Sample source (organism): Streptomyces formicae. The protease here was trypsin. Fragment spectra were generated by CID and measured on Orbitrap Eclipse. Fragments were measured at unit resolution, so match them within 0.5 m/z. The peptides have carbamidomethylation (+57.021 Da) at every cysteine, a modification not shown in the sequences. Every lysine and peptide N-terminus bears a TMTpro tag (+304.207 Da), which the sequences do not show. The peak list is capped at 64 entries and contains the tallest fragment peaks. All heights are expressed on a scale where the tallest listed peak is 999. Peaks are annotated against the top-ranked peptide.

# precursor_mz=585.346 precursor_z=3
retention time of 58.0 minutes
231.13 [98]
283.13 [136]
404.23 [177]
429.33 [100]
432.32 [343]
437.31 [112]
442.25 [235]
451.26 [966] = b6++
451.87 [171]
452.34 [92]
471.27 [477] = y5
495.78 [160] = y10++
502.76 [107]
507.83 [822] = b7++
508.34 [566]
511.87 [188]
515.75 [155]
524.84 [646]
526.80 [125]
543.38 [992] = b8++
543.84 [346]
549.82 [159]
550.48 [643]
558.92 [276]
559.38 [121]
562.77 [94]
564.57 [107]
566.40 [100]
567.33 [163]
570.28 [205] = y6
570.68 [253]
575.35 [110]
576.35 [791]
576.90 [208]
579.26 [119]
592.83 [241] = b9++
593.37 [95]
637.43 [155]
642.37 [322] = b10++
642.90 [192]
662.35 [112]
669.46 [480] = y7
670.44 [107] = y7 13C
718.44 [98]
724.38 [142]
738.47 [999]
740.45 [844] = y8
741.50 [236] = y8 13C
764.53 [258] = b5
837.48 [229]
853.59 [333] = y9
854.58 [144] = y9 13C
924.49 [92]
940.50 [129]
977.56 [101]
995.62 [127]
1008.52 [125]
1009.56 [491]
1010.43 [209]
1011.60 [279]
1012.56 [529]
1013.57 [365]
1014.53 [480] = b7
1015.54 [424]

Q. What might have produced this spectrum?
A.
#1 TVGTTHLAVVPGAAR (99%)

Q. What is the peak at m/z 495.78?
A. Identity of m/z 495.78: y10++ - the last 10 residues (HLAVVPGAAR), charge 2+.

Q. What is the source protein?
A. Putative integral membrane protein (KY5_4830c, A0A291QE52), residues 23 to 37.